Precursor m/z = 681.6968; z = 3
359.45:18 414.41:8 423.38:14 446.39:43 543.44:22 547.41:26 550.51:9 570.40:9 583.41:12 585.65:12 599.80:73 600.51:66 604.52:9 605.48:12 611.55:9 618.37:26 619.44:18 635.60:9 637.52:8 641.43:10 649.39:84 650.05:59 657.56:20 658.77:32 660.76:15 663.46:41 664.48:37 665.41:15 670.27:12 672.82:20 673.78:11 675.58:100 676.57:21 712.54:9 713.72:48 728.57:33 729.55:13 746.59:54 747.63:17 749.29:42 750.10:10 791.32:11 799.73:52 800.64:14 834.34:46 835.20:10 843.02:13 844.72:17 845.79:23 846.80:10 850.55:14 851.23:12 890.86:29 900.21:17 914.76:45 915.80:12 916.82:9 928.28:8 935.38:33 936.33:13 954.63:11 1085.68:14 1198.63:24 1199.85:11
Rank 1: VAMANIQ[Deamidated]PQMLVAGATSIAR
Estimated confidence: 35%
Competing matches: VAMANIQPQ[Deamidated]MLVAGATSIAR (30%); VAMAN[Deamidated]IQPQMLVAGATSIAR (30%)
Protein's organism: Homo sapiens
Ions assigned (first sequence):
y7: 675.58
b12++: 649.39
b11++: 599.80
y8: 746.59
b16++: 799.73
b14++: 713.72
b17-H2O++: 834.34
y4: 446.39
b15++: 749.29
b19++: 935.38
y6: 618.37
y5: 547.41
b11: 1198.63
y9: 845.79
b10++: 543.44
y7 13C: 676.57
y3: 359.45
y8 13C: 747.63
y9++: 423.38
b10: 1085.68
b17++: 843.02
b6-NH3: 583.41
b9: 954.63
y9 13C: 846.80
b7-NH3: 712.54

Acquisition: The sample was obtained from Homo sapiens. Experimental condition: material: carotid atherosclerotic plaque tissue; clinical group: carotid atherosclerosis; method: SDS-PAGE in-gel tryptic digest, label-free LC-MS/MS; fraction: gel band 4. Enzyme used for proteolysis: trypsin. The experiment used CID for fragmentation. The fragment scans are low resolution (about ±0.5 m/z).